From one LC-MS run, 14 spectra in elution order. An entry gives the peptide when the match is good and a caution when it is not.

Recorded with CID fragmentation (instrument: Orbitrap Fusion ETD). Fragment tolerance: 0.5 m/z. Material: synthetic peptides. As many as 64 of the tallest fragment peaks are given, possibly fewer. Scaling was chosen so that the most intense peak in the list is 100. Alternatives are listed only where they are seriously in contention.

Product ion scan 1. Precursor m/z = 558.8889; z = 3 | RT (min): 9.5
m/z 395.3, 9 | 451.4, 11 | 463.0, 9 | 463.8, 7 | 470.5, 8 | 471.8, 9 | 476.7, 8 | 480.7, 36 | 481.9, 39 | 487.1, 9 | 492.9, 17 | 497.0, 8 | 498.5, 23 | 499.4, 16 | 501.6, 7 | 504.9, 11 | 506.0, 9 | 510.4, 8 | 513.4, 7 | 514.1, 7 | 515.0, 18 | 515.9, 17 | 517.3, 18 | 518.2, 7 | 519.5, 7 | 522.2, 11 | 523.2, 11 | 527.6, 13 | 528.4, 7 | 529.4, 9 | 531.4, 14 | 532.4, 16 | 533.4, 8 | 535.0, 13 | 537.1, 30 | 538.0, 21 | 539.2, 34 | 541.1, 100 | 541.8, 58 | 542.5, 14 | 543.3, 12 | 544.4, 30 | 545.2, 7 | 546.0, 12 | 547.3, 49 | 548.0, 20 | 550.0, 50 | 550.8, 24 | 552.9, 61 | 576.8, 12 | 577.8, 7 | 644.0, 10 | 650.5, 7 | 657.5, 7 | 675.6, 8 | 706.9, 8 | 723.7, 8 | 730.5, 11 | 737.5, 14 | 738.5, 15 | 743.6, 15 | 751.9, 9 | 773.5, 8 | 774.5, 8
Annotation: 541.1 y10++, 552.9 parent-H2O+++
Candidate sequences:
* GGDDYSEDEGDSSVSR: good
Elemental formula: C64H95N19O34
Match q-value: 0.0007
Observed mass: 1673.645 Da

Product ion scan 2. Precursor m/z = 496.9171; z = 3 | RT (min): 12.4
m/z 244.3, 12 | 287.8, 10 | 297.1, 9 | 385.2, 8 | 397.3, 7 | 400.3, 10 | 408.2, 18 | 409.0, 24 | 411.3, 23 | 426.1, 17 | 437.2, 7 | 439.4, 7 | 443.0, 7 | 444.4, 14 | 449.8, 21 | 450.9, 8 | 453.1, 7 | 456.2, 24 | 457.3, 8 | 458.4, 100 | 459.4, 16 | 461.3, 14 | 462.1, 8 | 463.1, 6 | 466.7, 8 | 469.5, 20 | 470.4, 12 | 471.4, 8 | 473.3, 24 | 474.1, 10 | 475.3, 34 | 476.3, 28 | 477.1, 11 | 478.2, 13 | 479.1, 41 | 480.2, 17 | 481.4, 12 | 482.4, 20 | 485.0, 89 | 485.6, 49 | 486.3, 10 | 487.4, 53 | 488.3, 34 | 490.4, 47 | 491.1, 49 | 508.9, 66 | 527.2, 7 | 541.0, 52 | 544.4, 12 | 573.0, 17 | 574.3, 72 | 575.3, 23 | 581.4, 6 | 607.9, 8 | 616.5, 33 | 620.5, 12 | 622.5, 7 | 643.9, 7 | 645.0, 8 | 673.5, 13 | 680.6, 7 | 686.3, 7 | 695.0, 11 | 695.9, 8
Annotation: 244.3 y4++, 287.8 b5++ or y5++, 409.0 b7++, 458.4 y8++ or b8++, 487.4 y4, 491.1 parent-H2O+++, 574.3 y5 or b5, 673.5 y6
Candidate sequences:
* KM(ox)PSNQNVSPSQR: good
Elemental formula: C59H101N21O22S
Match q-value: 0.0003
Observed mass: 1487.729 Da

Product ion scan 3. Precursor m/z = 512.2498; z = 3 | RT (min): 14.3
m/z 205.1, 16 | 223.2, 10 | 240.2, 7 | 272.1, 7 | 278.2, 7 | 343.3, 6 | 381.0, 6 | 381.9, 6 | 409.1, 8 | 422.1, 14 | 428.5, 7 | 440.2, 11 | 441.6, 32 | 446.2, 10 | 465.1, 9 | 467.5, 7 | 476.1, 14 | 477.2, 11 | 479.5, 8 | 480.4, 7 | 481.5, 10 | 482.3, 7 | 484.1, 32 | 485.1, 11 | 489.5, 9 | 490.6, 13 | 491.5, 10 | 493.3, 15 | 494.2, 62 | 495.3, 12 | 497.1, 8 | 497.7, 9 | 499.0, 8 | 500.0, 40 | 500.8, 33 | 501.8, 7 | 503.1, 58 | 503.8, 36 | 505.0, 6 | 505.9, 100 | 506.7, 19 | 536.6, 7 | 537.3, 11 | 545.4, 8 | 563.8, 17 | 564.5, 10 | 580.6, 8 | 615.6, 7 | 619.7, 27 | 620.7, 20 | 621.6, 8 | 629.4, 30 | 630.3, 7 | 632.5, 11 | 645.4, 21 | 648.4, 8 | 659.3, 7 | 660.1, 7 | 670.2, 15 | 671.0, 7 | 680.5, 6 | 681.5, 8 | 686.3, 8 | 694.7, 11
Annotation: 205.1 b3++, 272.1 b2, 278.2 y2, 409.1 b3, 446.2 y4, 500.0 y9++, 537.3 b4, 545.4 b9++, 563.8 y10++, 629.4 b11++, 632.5 y11++, 645.4 y6, 694.7 b12++
Candidate sequences:
* (pyro)-QC(cam)HKPQQQAPAMK: good
Elemental formula: C64H103N21O19S2
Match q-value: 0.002
Observed mass: 1533.728 Da

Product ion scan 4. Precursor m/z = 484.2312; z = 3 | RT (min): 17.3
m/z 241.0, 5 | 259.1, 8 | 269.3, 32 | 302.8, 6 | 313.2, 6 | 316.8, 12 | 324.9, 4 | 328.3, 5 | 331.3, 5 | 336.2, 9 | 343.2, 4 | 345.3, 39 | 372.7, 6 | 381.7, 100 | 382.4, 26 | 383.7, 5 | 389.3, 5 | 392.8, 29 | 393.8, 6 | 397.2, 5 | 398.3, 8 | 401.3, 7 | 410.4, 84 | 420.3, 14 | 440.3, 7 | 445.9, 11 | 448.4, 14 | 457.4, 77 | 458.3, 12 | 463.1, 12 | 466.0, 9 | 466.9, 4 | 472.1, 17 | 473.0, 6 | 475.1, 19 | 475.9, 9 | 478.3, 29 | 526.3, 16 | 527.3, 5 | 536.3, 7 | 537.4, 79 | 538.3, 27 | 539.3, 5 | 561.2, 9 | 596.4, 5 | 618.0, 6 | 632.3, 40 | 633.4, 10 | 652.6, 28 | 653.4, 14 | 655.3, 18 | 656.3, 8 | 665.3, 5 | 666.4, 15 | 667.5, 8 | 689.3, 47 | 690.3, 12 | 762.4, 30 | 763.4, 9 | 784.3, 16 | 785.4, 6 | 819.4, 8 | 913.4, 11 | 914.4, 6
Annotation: 316.8 b6++, 336.2 b7-H2O++, 345.3 b7++, 381.7 y6++, 389.3 y3-H2O, 410.4 y7++, 445.9 y8++, 478.3 parent-H2O+++, 536.3 y4, 561.2 b5, 596.4 b11++, 632.3 b6, 633.4 b6 iso1, 652.6 y12++, 665.3 y5, 689.3 b7, 690.3 b7 iso1, 762.4 y6, 763.4 y6 iso1, 819.4 y7
Candidate sequences:
* M(ox)REAGAGPEEM(ox)LK: firm
Elemental formula: C58H99N17O22S2
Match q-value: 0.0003
Observed mass: 1449.672 Da

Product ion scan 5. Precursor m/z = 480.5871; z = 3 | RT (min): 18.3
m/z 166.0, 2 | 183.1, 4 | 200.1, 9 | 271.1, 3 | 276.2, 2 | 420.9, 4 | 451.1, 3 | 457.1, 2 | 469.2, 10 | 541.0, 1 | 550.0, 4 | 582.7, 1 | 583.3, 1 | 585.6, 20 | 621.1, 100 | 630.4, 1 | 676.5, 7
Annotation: 183.1 b2-NH3, 200.1 b2, 271.1 b3, 276.2 y2, 420.9 y7++, 457.1 y12+++, 550.0 y9++, 585.6 y10++, 621.1 y11++, 630.4 y5
Candidate sequences:
* AQAAEEPLPKEEK: firm
Elemental formula: C62H102N16O23
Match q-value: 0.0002
Observed mass: 1438.739 Da

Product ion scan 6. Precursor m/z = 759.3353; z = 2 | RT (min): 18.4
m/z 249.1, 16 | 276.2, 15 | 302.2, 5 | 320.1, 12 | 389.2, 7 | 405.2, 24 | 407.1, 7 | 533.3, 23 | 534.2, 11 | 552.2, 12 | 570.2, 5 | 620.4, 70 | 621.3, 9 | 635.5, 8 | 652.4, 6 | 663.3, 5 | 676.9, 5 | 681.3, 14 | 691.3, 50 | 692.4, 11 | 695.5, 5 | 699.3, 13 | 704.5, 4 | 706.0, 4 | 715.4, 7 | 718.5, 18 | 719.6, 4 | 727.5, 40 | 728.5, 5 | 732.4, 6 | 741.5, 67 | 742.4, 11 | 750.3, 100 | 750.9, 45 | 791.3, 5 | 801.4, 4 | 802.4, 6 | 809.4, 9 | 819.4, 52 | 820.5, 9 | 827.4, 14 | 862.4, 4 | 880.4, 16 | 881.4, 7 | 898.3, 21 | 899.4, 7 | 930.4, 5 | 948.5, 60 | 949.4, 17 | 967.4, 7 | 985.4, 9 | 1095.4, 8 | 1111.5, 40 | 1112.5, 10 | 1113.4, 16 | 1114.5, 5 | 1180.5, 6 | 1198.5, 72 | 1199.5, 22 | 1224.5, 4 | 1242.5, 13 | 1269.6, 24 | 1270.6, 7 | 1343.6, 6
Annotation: 249.1 b2, 276.2 y2, 302.2 b3-H2O, 320.1 b3, 389.2 b4-H2O, 405.2 y3, 407.1 b4, 533.3 y4, 552.2 b5-H2O, 570.2 b5, 620.4 y5, 621.3 y5 iso1, 635.5 y11++, 676.9 y12-H2O++, 681.3 b6-H2O, 691.3 y6, 692.4 y6 iso1, 699.3 b6, 750.3 parent-H2O++, 801.4 y7-H2O, 802.4 y7-NH3, 809.4 b7-H2O, 819.4 y7, 820.5 y7 iso1, 827.4 b7, 880.4 b8-H2O, 898.3 b8, 899.4 b8 iso1, 930.4 y8-H2O, 948.5 y8, 949.4 y8 iso1, 967.4 b9-H2O, 985.4 b9, 1095.4 b10-H2O, 1111.5 y9, 1112.5 y9 iso1, 1113.4 b10, 1114.5 b10 iso1, 1180.5 y10-H2O, 1198.5 y10, 1199.5 y10 iso1, 1224.5 b11-H2O, 1242.5 b11, 1269.6 y11, 1270.6 y11 iso1, 1343.6 b12
Candidate sequences:
* M(ox)TASYEQASQETR: firm
Elemental formula: C60H96N18O26S
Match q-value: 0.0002
Observed mass: 1516.656 Da

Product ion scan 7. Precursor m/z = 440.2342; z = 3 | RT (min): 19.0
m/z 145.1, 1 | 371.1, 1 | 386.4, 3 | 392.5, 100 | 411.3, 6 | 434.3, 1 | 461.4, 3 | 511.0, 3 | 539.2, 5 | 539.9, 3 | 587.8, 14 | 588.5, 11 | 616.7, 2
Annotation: 145.1 b2, 392.5 y11+++, 411.3 y12+++, 461.4 y8++, 511.0 y9++, 539.2 y10++, 587.8 y11++
Candidate sequences:
* SGPGVM(ox)LSKSPSR: good
Elemental formula: C54H95N17O19S
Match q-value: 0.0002
Observed mass: 1317.681 Da

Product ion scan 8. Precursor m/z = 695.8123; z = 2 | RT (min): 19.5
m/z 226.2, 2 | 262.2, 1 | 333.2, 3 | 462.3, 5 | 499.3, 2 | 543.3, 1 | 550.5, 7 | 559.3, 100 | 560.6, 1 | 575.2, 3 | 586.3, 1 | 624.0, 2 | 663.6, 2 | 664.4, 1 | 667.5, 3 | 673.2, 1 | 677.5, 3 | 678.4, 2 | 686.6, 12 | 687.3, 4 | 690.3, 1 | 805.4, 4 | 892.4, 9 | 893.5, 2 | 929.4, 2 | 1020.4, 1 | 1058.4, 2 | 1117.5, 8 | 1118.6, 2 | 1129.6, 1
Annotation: 262.2 y2, 333.2 y3, 462.3 y4, 499.3 b5, 559.3 y10++, 575.2 y5, 586.3 b6, 624.0 y11++, 686.6 parent-H2O++, 805.4 y7, 892.4 y8, 893.5 y8 iso1, 929.4 b9, 1058.4 b10, 1117.5 y10, 1118.6 y10 iso1
Candidate sequences:
* SGEPQSDDIEASR: firm
Elemental formula: C54H87N17O26
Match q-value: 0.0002
Observed mass: 1389.610 Da

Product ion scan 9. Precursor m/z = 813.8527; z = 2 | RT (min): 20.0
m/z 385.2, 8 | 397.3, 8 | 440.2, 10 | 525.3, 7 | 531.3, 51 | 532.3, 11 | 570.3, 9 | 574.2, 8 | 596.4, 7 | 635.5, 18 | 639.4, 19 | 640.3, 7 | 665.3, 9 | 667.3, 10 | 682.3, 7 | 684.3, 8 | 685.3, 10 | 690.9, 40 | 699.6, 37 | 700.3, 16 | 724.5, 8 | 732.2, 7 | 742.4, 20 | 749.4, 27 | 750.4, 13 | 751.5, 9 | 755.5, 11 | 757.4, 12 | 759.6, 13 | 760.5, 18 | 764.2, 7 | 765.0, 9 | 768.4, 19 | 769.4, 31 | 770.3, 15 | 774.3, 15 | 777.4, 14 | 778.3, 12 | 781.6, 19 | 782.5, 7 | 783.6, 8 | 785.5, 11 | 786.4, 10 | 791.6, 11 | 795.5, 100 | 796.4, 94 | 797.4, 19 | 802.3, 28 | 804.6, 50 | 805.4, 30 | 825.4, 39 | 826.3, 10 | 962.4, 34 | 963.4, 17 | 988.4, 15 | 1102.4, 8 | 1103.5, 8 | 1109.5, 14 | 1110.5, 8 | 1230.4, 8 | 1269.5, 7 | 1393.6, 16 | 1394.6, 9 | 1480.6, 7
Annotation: 397.3 y3, 525.3 y4, 635.5 y10++, 639.4 y5, 640.3 y5 iso1, 665.3 b5, 690.9 y11-H2O++, 699.6 y11++, 755.5 y12-H2O++, 764.2 y12++, 768.4 y6, 774.3 a6, 802.3 b6, 804.6 parent-H2O++, 825.4 y7, 826.3 y7 iso1, 962.4 y8, 963.4 y8 iso1, 988.4 b8, 1102.4 b9, 1109.5 y9, 1110.5 y9 iso1, 1230.4 b10, 1269.5 y10, 1393.6 b11, 1394.6 b11 iso1, 1480.6 b12
Candidate sequences:
* VEEC(cam)FHGENQYSK: firm
Elemental formula: C69H99N19O25S
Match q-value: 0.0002
Observed mass: 1625.691 Da

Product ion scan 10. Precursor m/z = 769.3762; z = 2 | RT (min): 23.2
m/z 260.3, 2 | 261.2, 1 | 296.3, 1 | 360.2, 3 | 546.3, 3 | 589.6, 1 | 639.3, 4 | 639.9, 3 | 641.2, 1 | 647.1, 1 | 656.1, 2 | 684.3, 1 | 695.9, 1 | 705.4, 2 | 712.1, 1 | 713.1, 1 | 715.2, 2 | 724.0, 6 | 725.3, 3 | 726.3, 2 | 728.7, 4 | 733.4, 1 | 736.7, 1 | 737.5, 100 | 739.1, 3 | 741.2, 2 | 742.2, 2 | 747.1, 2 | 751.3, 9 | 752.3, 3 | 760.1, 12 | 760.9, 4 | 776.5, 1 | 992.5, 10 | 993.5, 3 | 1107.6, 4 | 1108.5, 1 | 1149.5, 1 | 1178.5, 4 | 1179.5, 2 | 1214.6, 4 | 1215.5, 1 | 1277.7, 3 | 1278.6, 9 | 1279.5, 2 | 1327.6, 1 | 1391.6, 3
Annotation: 260.3 y2, 360.2 b3, 546.3 b5, 639.3 y11++, 760.1 parent-H2O++, 992.5 y8, 993.5 y8 iso1, 1107.6 y9, 1108.5 y9 iso1, 1149.5 b10, 1178.5 y10, 1179.5 y10 iso1, 1277.7 y11, 1278.6 b11, 1279.5 b11 iso1, 1391.6 b12
Candidate sequences:
* M(ox)IVADSEC(cam)RAELK: firm
Elemental formula: C62H108N18O23S2
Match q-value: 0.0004
Observed mass: 1536.738 Da

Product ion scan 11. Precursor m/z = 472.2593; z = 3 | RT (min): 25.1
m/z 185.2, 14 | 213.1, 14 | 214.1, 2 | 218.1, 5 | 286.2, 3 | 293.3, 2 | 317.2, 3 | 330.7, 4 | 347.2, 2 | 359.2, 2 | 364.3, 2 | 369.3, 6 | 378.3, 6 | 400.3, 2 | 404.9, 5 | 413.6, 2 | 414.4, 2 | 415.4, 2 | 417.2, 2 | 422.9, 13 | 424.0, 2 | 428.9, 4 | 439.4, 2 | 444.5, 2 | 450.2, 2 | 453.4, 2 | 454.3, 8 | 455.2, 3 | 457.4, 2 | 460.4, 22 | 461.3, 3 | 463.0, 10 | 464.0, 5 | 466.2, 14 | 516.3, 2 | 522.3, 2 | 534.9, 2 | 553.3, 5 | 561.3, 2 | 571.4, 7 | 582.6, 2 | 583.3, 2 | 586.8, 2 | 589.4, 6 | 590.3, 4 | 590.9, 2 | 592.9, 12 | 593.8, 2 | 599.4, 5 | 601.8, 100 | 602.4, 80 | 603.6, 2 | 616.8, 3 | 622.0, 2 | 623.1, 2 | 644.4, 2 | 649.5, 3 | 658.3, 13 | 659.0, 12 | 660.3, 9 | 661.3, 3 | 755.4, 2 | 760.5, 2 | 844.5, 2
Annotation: 185.2 a2, 213.1 b2, 218.1 y2, 330.7 y6++, 347.2 y3, 378.3 b7++, 422.9 y8++, 460.4 y4, 461.3 y4 iso1, 466.2 parent-H2O+++, 553.3 b5-H2O, 589.4 y5, 592.9 y11-H2O++, 599.4 b11++, 601.8 y11++, 658.3 y12++, 660.3 y6, 661.3 y6 iso1, 755.4 b7, 844.5 y8
Candidate sequences:
* VLSRDPSAELEAK: firm
Elemental formula: C60H103N17O22
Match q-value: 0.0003
Observed mass: 1413.756 Da

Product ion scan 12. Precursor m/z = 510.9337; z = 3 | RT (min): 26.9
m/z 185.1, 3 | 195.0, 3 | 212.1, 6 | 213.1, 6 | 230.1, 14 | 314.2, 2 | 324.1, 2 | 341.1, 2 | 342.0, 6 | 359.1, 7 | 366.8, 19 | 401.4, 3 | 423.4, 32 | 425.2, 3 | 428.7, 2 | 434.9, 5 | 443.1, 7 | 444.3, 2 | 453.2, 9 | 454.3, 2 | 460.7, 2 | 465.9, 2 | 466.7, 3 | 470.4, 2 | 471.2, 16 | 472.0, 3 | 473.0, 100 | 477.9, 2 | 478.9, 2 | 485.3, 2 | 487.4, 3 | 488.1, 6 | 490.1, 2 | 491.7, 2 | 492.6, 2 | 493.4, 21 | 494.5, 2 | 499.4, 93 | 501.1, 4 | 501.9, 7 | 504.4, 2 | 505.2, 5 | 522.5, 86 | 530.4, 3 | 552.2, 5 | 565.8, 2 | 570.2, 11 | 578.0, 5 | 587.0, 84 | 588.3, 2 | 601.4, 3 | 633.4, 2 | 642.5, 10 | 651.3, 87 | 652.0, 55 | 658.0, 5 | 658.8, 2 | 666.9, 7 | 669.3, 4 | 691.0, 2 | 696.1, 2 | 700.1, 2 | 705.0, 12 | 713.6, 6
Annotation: 230.1 b2, 359.1 b3, 366.8 y6++, 423.4 y7++, 471.2 b4-NH3, 472.0 b4-NH3 iso1, 473.0 y8++, 488.1 b4, 499.4 b9-H2O++, 522.5 y9++, 570.2 b5-NH3, 587.0 y10++, 642.5 y11-H2O++, 651.3 y11++
Candidate sequences:
* DNEEVVLSENKVR: firm
Elemental formula: C63H107N19O25
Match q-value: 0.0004
Observed mass: 1529.779 Da

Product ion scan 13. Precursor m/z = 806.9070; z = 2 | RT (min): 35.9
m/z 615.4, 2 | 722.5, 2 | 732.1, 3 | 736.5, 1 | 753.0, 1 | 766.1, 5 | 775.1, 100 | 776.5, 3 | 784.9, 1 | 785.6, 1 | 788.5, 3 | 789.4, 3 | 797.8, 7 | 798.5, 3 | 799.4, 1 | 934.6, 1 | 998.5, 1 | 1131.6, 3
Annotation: 722.5 y6, 797.8 parent-H2O++
Candidate sequences:
* ISREEM(ox)ETLSVFR: tentative
Observed mass: 1611.799 Da

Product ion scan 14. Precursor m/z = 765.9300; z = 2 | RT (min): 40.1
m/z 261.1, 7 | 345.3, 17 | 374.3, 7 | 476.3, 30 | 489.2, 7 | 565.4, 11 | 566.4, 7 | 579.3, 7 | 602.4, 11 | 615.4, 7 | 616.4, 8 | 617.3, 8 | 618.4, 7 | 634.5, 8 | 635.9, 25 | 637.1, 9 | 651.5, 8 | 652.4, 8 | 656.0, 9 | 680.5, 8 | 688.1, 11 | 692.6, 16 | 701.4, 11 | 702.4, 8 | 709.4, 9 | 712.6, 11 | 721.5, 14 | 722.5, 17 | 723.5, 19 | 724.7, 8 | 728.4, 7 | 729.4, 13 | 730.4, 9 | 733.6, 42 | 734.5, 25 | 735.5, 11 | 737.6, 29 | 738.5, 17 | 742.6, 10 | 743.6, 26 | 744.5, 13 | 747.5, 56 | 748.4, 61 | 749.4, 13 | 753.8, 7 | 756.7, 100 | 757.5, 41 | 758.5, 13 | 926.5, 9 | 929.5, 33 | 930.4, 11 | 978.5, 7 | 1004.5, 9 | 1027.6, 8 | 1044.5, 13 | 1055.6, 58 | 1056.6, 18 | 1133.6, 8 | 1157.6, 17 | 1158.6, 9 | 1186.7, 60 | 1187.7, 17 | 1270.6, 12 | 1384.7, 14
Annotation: 261.1 b2, 345.3 y3, 374.3 b3, 476.3 y4, 579.3 y10++, 602.4 b5, 635.9 y11++, 692.6 y12++, 756.7 parent-H2O++, 758.5 b6, 926.5 b8, 929.5 y8, 930.4 y8 iso1, 1027.6 a9 or y9-NH3, 1044.5 y9, 1055.6 b9, 1056.6 b9 iso1, 1157.6 y10, 1158.6 y10 iso1, 1186.7 b10, 1187.7 b10 iso1, 1270.6 y11, 1384.7 b12
Candidate sequences:
* FLILDRPAEMPTK: firm
Elemental formula: C70H115N17O19S
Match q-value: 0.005
Observed mass: 1529.845 Da